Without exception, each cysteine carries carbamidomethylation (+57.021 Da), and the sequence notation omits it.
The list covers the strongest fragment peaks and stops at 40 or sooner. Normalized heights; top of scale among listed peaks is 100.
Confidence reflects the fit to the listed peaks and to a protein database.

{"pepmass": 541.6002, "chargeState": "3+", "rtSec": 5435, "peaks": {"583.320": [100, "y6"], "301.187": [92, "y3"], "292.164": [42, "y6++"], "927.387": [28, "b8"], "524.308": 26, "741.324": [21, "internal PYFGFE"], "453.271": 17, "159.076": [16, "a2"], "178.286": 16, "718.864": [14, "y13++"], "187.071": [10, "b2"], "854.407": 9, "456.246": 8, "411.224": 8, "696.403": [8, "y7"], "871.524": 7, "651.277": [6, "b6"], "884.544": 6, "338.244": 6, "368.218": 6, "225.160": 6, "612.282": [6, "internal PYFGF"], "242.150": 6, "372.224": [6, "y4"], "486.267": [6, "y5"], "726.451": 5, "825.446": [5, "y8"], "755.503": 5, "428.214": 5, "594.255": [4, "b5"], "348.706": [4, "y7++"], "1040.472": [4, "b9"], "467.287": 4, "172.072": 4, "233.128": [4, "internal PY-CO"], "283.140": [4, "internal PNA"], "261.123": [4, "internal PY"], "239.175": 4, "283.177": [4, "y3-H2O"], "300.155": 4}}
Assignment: DAPYFGFEIPNAPGK
Match confidence: 99%
PTMs: none
Calculated monoisotopic mass: 1621.7777 Da
Precursor error: +0.7 ppm
Bond coverage: 9 of 14
Species: Escherichia coli

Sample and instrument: Species sampled: Escherichia coli. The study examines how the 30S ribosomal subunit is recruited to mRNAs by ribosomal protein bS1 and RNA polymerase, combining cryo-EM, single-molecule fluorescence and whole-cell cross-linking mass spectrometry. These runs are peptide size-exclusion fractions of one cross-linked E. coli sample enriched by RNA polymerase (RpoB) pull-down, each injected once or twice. Conditions of this sample: fraction: peptide SEC fraction 11. The peptides come from proteins digested with trypsin. The mass spectrometer was Orbitrap Fusion Lumos.